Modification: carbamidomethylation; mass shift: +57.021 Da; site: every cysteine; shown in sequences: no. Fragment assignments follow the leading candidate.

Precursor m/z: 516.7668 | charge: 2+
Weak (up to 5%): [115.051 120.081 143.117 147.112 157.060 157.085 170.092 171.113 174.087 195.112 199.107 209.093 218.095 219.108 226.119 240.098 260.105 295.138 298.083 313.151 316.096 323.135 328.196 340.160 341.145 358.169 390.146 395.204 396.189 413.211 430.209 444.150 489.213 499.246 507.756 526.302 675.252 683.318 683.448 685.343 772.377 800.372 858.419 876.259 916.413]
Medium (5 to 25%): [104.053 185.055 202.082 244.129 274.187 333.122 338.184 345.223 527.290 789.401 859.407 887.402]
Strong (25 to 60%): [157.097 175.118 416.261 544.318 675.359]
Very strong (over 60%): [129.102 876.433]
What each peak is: 175.118 (y1); 274.187 (y2); 345.223 (y3); 416.261 (y4); 544.318 (y5); 675.359 (y6); 338.184 (y6++); 789.401 (y7); 395.204 (y7++); 876.433 (y8); 157.097 (b2); 244.129 (b3); 358.169 (b4); 489.213 (b5); 858.419 (b9); 328.196 (y3-NH3); 527.290 (y5-NH3); 772.377 (y7-NH3); 859.407 (y8-NH3); 430.209 (y8-NH3++); 226.119 (b3-H2O); 340.160 (b4-H2O); 341.145 (b4-NH3); 129.102 (a2); 507.756 (prec-H2O++); 143.117 (int AV-CO); 171.113 (int AV); 174.087 (int SN-CO); 202.082 (int SN); 260.105 (int MQ); 333.122 (int SNM); 104.053 (Imm-M)
Top candidate: GVSNMQAAVR - confident
Formula: C41H73N15O14S
Calculated mass: 1031.5182 Da
Error: +0.8 ppm
Matched intensity: 86%
Backbone bonds with an ion: 8 of 9
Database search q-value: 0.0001
Protein match: GRAM domain-containing protein (AXG93_392s1190, A0A176WSL9)
Position in protein: 285-294
Neutral mass: 1031.519 Da

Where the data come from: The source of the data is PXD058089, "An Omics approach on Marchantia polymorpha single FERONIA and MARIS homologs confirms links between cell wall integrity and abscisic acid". Sample from Marchantia polymorpha. Conditions of this sample: run type: fraction series; material: thallus with rhizoids; pooled conditions: Tak-1, Tak-2, Mpfer-1, Mpmri-1; extract: strong cation exchange fractionation; fraction: SCX fraction 5. Digestion was done with trypsin. MS/MS on Q Exactive Plus, fragmentation by HCD.